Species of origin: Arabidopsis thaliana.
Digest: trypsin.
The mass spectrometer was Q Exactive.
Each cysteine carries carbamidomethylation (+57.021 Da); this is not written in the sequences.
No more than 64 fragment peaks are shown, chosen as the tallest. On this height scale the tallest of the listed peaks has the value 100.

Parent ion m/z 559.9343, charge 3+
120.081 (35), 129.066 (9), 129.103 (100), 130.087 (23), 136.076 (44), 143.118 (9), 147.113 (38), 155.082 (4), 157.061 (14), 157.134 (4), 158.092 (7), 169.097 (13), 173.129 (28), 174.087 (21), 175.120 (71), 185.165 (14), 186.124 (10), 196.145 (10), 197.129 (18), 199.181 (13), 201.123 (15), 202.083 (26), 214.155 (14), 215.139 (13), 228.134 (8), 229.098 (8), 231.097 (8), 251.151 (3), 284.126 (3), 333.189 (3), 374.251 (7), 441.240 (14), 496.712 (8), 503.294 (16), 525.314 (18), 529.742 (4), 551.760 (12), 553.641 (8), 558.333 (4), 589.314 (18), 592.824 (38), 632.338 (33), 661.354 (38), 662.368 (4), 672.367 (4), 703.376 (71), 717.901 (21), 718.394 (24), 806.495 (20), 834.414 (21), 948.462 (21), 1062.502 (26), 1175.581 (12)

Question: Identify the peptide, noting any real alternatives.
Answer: NSATELNNMAEEAKR (confidence 99%)

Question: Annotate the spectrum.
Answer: 158.092 y1-17 | 174.087 a2 | 175.120 y1 | 202.083 b2 | 374.251 y3 | 503.294 y4 | 632.338 y5 | 703.376 y6 | 834.414 y7 | 948.462 y8 | 1062.502 y9 | 1175.581 y10

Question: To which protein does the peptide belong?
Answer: ATPase 7, plasma membrane-type (AHA7, Q9LY32), residues 909 to 923; number of other genes with the same peptide: 2.

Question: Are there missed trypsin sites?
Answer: n = 1; after K14.

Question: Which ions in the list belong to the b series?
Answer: b2.

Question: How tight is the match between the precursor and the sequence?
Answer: We calculate m/z 559.9335, so the error is +1.4 ppm.